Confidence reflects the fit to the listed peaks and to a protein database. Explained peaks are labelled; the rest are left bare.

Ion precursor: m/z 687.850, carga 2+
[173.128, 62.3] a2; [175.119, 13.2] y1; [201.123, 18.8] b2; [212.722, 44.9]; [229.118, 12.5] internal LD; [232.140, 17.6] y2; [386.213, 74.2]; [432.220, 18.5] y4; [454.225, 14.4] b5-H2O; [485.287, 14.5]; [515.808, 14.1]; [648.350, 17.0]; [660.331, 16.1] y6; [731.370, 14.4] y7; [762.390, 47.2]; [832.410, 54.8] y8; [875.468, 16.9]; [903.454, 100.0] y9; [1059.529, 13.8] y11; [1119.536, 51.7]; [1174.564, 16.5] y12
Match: SLDGVATAIDAEGR
Confidence: confident, 99%
Mods: none
Theoretical neutral mass: 1373.6787 Da
Matched intensity: 57%
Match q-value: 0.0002
Residues whose order the peaks leave open: S1-L2, G4-V5, I9-D10, A11-E12

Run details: This one is from Microbacterium sp. Sample details: strain: Viu2A. For digestion, trypsin was used. The spectra were recorded on Q Exactive HF.